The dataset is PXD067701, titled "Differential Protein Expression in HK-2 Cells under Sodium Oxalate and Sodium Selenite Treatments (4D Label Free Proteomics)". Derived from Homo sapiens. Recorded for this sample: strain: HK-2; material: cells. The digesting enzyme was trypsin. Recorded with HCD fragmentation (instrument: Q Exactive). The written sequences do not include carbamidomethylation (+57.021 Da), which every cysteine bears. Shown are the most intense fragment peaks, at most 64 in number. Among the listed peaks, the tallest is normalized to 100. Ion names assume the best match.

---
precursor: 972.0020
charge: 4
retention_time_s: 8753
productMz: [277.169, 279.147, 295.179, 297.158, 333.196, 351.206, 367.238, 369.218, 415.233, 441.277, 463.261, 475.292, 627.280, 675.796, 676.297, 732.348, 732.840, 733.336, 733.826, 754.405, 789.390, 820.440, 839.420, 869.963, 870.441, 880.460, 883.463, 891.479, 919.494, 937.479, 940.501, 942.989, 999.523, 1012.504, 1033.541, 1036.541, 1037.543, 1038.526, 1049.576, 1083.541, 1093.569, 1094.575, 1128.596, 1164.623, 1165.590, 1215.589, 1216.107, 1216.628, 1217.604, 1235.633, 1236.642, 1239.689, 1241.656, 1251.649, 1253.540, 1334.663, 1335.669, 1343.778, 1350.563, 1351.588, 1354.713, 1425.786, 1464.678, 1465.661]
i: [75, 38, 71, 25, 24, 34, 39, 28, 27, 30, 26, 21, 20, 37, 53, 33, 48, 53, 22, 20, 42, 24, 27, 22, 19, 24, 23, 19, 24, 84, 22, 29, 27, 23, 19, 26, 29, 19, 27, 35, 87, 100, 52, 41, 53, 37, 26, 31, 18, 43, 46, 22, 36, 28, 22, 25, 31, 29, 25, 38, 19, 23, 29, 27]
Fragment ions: [(1128.596, "y10"), (1241.656, "y11"), (1425.786, "y13"), (942.989, "y17^2"), (999.523, "y18^2"), (1215.589, "y22^2"), (754.405, "b7"), (1083.541, "b10")]
Top hit: VSLDPELEEALTSASDTELCDLAAILGMHNLITNTK
Match confidence: 60%